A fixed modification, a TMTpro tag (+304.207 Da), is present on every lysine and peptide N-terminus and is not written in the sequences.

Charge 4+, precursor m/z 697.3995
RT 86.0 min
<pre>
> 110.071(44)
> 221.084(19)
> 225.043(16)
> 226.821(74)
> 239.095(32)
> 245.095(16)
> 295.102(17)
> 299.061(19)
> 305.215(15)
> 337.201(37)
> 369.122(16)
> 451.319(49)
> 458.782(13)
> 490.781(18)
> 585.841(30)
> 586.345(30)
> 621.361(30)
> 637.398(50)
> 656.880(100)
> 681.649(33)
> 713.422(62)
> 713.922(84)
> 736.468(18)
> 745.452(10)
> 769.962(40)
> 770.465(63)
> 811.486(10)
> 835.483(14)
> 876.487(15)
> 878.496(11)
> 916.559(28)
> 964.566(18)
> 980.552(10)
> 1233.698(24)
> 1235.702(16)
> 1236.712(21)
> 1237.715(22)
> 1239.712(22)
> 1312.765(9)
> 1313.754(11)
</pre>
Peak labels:
m/z 451.319: y1
m/z 637.398: y2
m/z 736.468: y3
m/z 980.552: y5
m/z 490.781: y5^2
m/z 337.201: b3^2
m/z 585.841: b8^2
m/z 621.361: b9^2
m/z 656.880: b10^2
m/z 713.422: b11^2
m/z 769.962: b12^2
m/z 835.483: b13^2
m/z 916.559: y5-64
m/z 458.782: y5-64^2
m/z 245.095: int PM[Oxidation]
m/z 110.071: immonium H
m/z 305.215: cleaved tag
m/z 586.345: b8^2 M+1
m/z 713.922: b11^2 M+1
m/z 770.465: b12^2 M+1
What it could be:
1) RPDIVGLDAAILMHPM[Oxidation]VWK (98%)
PTMs: oxidation on M16
Chemical formula: C115[13C]14H210N28[15N]4O31S2
Monoisotopic mass: 2785.5632 Da
Backbone bonds with an ion: 11 of 18
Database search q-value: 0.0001
Protein's organism: Bdellovibrio bacteriovorus

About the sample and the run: The sample was sourced from Bdellovibrio bacteriovorus HD100. The sample: strain: HD100 and K-12 MG1655; material: cell pellet; genotype: wild type; medium: Ca/HEPES buffer. For digestion, trypsin was used. Recorded on Orbitrap Fusion Lumos.